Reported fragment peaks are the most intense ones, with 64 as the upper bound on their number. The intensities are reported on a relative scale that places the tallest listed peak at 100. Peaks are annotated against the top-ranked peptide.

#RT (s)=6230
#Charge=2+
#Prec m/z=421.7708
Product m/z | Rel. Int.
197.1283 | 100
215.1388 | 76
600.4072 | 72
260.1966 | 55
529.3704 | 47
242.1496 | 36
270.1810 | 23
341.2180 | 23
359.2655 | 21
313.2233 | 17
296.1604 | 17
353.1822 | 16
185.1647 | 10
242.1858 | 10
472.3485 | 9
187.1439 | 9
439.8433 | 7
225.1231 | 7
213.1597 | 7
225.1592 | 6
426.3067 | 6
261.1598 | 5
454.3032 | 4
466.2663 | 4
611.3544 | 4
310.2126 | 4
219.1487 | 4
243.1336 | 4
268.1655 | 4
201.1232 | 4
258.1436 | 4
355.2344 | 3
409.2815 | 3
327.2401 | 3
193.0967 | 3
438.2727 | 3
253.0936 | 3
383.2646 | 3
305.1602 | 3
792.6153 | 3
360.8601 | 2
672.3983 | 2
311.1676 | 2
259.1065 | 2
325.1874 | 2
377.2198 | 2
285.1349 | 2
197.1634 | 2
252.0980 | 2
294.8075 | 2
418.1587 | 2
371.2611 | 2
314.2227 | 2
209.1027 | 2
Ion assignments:
a(2) 215.14
y(6) 600.41
y(2) 260.20
y(5) 529.37
int IAG 242.15
int GLV 270.18
int AGLV 341.22
y(3) 359.27
b(3)-18 296.16
b(4)-18 353.18
int LV-28 185.16
y(2)-18 242.19
y(4) 472.35
b(2)-18 225.12
int LV 213.16
b(5)-18 466.27
b(2) 243.13
int IAGL 355.23
int GLVL 383.26
Peptide call: EIAGLVLK
How sure: 99%
Next best: -
PTMs: none | Chemical formula: C39H71N9O11 | Theoretical neutral mass: 841.5273 Da | Share of listed intensity explained: 66% | Backbone bonds with an ion: 5 of 7 | Taxon: Chlorobaculum tepidum | Observed mass: 841.527 Da | Stretches of unproven order: E1-I2, L7-K8

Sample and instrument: Sample source (organism): Chlorobaculum tepidum TLS. The proteins had been digested by trypsin. Frag. method: HCD.